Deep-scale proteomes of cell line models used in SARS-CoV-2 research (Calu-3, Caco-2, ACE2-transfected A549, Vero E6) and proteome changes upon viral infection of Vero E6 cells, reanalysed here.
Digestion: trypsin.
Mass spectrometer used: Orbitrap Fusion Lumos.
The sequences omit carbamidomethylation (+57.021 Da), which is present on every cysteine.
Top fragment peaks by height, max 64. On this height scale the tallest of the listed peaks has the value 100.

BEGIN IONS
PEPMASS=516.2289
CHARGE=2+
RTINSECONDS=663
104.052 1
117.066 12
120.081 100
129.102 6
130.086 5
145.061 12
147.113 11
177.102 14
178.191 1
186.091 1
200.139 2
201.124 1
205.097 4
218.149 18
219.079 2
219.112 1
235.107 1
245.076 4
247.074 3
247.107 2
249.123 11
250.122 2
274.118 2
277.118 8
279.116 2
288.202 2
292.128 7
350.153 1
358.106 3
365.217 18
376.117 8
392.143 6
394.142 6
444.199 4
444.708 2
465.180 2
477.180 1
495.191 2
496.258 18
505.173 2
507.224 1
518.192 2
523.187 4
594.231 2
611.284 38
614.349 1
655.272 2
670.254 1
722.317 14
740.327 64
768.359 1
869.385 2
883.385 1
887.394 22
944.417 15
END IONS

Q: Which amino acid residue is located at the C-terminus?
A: Lysine, K.

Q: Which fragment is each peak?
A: 104.052: M immonium, 117.066: a2, 120.081: F immonium, 129.102: y1-H2O, 130.086: y1-NH3, 145.061: b2, 147.113: y1, 177.102: int GF-CO, 200.139: y2-H2O, 201.124: y2-NH3, 205.097: int GF, 218.149: y2, 219.079: int DM-CO, 219.112: int FA, 245.076: int ED, 247.074: int DM, 249.123: int FE-CO, 274.118: b3-H2O, 277.118: int FE, 279.116: int MF, 292.128: b3, 350.153: int MFA, 358.106: int EDM-H2O, 365.217: y3, 376.117: int EDM, 392.143: int FED, 394.142: int DMF, 444.199: y7++, 465.180: int DMFA, 496.258: y4, 507.224: precursor-H2O++, 518.192: b5-H2O, 523.187: int FEDM, 611.284: y5, 722.317: y6-H2O, 740.327: y6, 869.385: y7-H2O, 887.394: y7, 944.417: y8

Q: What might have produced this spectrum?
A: SGFEDMFAK
Reliability: near certain

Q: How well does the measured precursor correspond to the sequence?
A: A theoretical m/z of 516.2288 puts the error at +0.3 ppm.

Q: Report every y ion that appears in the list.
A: y1, y2, y3, y4, y5, y6, y7 and y8.

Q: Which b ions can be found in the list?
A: b2 and b3.

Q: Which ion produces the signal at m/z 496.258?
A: m/z 496.258 = y4; the last 4 residues (MFAK), charge 1+.